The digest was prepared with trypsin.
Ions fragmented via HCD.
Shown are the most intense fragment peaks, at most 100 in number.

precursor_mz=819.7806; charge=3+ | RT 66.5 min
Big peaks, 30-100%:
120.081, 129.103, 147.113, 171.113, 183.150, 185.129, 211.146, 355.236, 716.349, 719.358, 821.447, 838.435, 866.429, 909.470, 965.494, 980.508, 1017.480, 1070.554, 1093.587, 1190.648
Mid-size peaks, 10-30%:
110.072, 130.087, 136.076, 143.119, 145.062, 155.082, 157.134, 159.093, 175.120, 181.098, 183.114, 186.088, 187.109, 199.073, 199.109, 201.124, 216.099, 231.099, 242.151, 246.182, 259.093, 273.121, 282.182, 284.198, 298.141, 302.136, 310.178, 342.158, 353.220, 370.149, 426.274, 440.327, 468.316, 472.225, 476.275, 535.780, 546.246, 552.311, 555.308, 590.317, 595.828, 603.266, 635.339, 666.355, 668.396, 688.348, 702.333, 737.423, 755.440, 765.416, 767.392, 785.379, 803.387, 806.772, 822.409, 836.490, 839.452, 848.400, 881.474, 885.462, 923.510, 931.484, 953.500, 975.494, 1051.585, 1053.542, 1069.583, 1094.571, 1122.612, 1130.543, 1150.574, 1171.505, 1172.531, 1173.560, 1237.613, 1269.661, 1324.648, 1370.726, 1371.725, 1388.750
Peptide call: LALGLAESVSQPTPIAAATNELYK
ID confidence: 0.99
Intensity explained: 36%; Order taken from the database: L1-A2, L3-G4, A6-E7, V9-Q11, P12-T13, E21-L22
Matched peaks:
129.10,y1-H2O
130.09,y1-NH3
136.08,immonium Y
147.11,y1
157.13,a2
185.13,b2
242.15,internal ALG
282.18,internal PIA
284.20,internal LGL
310.18,y2
353.22,internal PIAA
355.24,b4
440.33,a5
468.32,b5
552.31,y4
595.83,y11++
666.36,y5
668.40,b7
737.42,b8-H2O
755.44,b8
767.39,y6
836.49,b9-H2O
838.44,y7
909.47,y8
980.51,y9
1051.59,b11-H2O
1069.58,b11
1093.59,y10
1190.65,y11
1370.73,y13-H2O
1371.73,y13-NH3
1388.75,y13
Further peaks fit a co-eluting peptide: LGPGM(+15.99)MISVDLSSGQVFENTEVK/3 at m/z 818.74, with b2 171.11, y2 246.18, b5 472.23, y4 476.28, y5 590.32, b6 603.27, b7 716.35, y6 719.36, b8 803.39, y7 866.43, y8 965.49, b10 1017.48, y10 1150.57, y11 1237.61, y12 1324.65